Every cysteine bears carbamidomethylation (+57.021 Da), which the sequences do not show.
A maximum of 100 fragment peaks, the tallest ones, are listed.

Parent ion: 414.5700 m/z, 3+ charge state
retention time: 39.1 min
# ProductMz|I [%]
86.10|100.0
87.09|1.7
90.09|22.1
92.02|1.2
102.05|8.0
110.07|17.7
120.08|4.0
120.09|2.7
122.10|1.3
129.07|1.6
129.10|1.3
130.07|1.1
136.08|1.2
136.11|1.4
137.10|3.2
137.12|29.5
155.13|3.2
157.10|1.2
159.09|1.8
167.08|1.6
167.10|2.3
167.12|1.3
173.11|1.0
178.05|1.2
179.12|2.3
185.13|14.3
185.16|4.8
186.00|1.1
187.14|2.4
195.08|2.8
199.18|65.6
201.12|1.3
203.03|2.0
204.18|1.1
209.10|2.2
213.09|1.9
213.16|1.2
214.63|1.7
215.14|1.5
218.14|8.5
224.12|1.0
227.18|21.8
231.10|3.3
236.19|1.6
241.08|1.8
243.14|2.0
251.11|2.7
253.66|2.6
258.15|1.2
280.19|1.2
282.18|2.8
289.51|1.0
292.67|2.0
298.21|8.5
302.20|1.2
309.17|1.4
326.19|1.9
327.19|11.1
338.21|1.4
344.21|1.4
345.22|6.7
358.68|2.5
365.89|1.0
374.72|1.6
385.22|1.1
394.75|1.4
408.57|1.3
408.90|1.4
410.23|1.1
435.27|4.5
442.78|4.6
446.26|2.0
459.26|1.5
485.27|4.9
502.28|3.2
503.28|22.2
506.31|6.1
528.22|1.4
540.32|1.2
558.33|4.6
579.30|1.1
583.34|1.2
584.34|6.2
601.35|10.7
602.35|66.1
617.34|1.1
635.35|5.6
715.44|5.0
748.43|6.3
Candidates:
1) EEVK[+8.0142]LEAHIR[+10.0083]	high, 85%
Elemental formula: C41[13C]12H90N10[15N]6O17 | Calculated monoisotopic mass: 1240.6895 Da
Peaks accounted for: 86.10 imm. L/I | 110.07 imm. H | 185.13 y1 | 298.21 y2 | 218.14 y3^2 | 102.05 a1 | 748.43 y6 | 506.31 y4 | 635.35 y5 | 442.78 y7^2 | 435.27 y3 | 231.10 a2 | 253.66 y4^2 | 241.08 b2-18 | 374.72 y6^2 | 408.90 parent-18^3+i | 309.17 y5-18^2 | 408.57 parent-18^3 | 167.12 y1-18 | 617.34 y5-18

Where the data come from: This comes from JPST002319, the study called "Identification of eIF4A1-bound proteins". The sample comes from Homo sapiens. The study identifies proteins bound to the translation initiation factor eIF4A1 in HEK293 cells. Lysates from unlabelled naive cells and heavy-labelled cells expressing SBP-tagged eIF4A1 were subjected to streptavidin pulldown and pooled for a single SILAC LC-MS/MS analysis. Proteolytic enzyme: trypsin. Spectrometer: Q Exactive.